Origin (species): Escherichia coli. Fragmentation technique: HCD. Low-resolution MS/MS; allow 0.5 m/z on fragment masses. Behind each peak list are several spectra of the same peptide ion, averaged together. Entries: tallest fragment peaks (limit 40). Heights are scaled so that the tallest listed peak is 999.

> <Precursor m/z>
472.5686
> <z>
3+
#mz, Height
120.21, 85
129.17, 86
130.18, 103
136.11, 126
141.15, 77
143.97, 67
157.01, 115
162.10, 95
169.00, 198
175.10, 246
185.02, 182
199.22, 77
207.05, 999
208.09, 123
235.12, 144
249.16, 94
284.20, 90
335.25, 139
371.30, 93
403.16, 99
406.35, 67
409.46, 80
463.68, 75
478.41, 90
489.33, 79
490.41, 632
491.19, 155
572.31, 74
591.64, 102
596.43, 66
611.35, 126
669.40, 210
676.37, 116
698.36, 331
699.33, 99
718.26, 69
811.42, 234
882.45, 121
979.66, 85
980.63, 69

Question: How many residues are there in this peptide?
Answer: Length: 13 residues.

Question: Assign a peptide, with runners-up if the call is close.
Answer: SFSDPALSHALDR
Posterior probability: 0.99

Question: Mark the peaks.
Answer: 207.05: a2; 490.41: y9²⁺; 698.36: y6; 175.10: y1; 811.42: y7; 235.12: b2; 611.35: y5; 882.45: y8; 157.01: y1-H2O; 591.64: y11²⁺; 699.33: y6 13C; 403.16: y3 or b8²⁺; 120.21: Imm-F; 979.66: y9; 718.26: b7; 406.35: y7²⁺

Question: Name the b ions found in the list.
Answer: b2 and b7.

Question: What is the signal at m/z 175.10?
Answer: The signal at m/z 175.10 corresponds to y1, namely the last residue (R), charge 1+.